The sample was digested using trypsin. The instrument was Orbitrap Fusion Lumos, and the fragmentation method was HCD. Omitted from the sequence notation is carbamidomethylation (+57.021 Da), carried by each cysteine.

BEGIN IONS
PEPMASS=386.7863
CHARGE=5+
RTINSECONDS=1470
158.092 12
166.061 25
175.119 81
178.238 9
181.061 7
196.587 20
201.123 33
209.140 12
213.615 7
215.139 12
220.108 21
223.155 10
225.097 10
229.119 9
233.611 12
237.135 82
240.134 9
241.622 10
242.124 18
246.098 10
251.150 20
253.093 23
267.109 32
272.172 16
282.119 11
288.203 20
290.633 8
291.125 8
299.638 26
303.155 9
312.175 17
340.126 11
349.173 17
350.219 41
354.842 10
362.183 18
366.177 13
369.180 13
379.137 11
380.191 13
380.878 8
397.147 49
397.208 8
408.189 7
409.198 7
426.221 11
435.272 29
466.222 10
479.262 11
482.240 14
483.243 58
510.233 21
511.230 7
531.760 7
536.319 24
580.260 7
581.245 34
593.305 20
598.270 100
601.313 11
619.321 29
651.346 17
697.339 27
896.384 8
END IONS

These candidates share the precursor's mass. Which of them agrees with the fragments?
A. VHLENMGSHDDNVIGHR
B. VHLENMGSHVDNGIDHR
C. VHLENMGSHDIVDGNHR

C, i.e. VHLENMGSHDIVDGNHR.

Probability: 99%
Interpreted peaks:
m/z 598.27: y5
m/z 237.14: b2
m/z 175.12: y1
m/z 483.24: y4
m/z 397.15: internal GSHD
m/z 350.22: b3
m/z 581.25: y5-NH3
m/z 201.12: internal DI-CO
m/z 697.34: y6
m/z 299.64: y5^2
m/z 253.09: internal HD
m/z 593.31: b5
m/z 251.15: internal HL
m/z 242.12: y4^2
m/z 362.18: internal HLE-H2O
m/z 312.18: y2
m/z 349.17: y6^2
m/z 366.18: internal HDI
m/z 380.19: internal HLE
m/z 158.09: y1-NH3
m/z 209.14: a2
m/z 233.61: y4-NH3^2
m/z 426.22: y3
m/z 479.26: b4
m/z 340.13: internal SHD
m/z 282.12: internal GSH
m/z 225.10: internal SH
m/z 354.84: y9^3
m/z 223.16: internal HL-CO
m/z 240.13: b4^2
m/z 229.12: internal DI
m/z 291.13: y5-NH3^2
m/z 290.63: y5-H2O^2
m/z 580.26: y5-H2O
m/z 409.20: y3-NH3
m/z 213.62: y3^2
m/z 531.76: y9^2